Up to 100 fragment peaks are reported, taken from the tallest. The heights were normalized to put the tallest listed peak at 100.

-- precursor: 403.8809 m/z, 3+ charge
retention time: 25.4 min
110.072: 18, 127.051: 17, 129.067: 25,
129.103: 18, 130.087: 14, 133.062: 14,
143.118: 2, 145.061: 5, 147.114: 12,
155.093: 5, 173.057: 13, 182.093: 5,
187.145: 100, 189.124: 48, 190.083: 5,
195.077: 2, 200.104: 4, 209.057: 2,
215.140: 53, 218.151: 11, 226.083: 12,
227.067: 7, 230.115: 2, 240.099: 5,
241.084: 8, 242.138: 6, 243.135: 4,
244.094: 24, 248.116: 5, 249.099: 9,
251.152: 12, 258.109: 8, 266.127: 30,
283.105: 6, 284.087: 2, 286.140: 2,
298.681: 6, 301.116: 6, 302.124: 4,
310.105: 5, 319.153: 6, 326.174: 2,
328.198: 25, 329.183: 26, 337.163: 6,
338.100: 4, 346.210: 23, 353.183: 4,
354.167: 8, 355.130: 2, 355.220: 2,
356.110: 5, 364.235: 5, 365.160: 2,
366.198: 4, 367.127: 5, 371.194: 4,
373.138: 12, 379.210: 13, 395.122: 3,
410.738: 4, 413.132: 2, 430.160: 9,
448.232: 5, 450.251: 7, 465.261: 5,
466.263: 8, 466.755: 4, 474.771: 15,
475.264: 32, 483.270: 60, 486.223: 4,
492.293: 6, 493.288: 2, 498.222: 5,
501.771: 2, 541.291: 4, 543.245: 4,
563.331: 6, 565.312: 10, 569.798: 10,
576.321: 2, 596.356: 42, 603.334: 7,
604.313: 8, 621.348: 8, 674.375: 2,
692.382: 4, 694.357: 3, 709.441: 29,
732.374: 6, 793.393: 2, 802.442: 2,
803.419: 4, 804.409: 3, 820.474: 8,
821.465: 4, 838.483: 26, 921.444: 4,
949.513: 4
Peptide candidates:
  AGDQELLHQAK	0.99
Modified residues: none
Chemical formula: C51H84N16O18
Matched intensity: 51%
Bond coverage: 10 of 10
Fragment ions: imm. H (110.072), b2+ (129.067), y1-H2O+ (129.103), y1-NH3+ (130.087), y1+ (147.114), y2+ (218.151), b3-H2O+ (226.083), y4++ (242.138), b3+ (244.094), y5++ (298.681), internal GDQ (301.116), y3-H2O+ (328.198), y3-NH3+ (329.183), internal HQA (337.163), y3+ (346.210), internal QEL-H2O (353.183), b4-NH3+ (355.130), y6++ (355.220), internal LLH (364.235), internal QEL (371.194), internal DQE (373.138), internal LHQ (379.210), y7-H2O++ (410.738), internal GDQE (430.160), internal LHQA (450.251), y4-H2O+ (465.261), y8-H2O++ (474.771), y8-NH3++ (475.264), y4+ (483.270), internal DQEL (486.223), internal LLHQ (492.293), y9++ (541.291), y10++ (569.798), y5+ (596.356), y6+ (709.441), y7-H2O+ (820.474), y7+ (838.483), y8-NH3+ (949.513)

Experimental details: Organism of origin: Homo sapiens. Spectra were acquired by HCD fragmentation.